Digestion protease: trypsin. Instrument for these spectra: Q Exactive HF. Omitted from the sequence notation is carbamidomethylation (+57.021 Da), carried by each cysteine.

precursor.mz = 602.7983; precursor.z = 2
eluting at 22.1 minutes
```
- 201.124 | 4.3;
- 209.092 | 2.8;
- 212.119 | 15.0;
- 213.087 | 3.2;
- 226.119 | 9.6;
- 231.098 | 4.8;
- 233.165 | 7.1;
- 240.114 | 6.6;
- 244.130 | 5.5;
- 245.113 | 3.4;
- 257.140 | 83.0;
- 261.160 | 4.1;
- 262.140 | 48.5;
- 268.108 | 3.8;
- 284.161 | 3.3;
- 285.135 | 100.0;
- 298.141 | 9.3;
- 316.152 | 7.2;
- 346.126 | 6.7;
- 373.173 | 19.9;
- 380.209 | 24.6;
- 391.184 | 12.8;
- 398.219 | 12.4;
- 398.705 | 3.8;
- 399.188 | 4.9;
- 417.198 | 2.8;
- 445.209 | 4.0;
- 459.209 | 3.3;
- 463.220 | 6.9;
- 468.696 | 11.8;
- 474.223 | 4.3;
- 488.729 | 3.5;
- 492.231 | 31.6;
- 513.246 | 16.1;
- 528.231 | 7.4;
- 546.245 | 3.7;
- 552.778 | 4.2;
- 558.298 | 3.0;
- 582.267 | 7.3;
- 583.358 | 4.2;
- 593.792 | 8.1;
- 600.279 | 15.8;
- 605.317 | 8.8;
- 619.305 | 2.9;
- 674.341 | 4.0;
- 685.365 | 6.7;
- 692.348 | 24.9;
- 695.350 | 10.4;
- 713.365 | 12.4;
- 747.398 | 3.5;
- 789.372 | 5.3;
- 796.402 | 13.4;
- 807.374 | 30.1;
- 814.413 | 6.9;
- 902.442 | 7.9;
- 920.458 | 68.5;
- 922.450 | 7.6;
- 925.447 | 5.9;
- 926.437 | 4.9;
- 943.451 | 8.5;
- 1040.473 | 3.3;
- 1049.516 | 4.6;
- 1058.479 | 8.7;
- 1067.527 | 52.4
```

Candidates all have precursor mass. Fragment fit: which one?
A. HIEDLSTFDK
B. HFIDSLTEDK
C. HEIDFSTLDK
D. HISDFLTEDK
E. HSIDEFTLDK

The answer is B. The matched b and y ions number 4 for A, 16 for B, 4 for C, 10 for D and 4 for E.

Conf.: 99%
Identified fragments:
201.124 int(SL)
213.087 int(TE-H2O)
231.098 int(TE)
233.165 int(FI-CO)
244.130 y(2)-H2O
245.113 y(2)-NH3
257.140 a(2)
261.160 int(FI)
262.140 y(2)
285.135 b(2)
298.141 int(IDS-H2O)
316.152 int(IDS)
346.126 int(TED)
373.173 y(3)-H2O
380.209 b(3)-H2O
391.184 y(3)
398.219 b(3)
398.705 b(7)-H2O++
417.198 int(DSLT)
459.209 int(LTED)
463.220 b(8)-H2O++
474.223 y(4)-H2O
492.231 y(4)
513.246 b(4)
582.267 b(5)-H2O
593.792 precursor-H2O++
600.279 b(5)
605.317 y(5)
674.341 y(6)-H2O
685.365 a(6)
692.348 y(6)
695.350 b(6)-H2O
713.365 b(6)
796.402 b(7)-H2O
807.374 y(7)
814.413 b(7)
902.442 y(8)-H2O
920.458 y(8)
925.447 b(8)-H2O
943.451 b(8)
1040.473 b(9)-H2O
1049.516 y(9)-H2O
1058.479 b(9)
1067.527 y(9)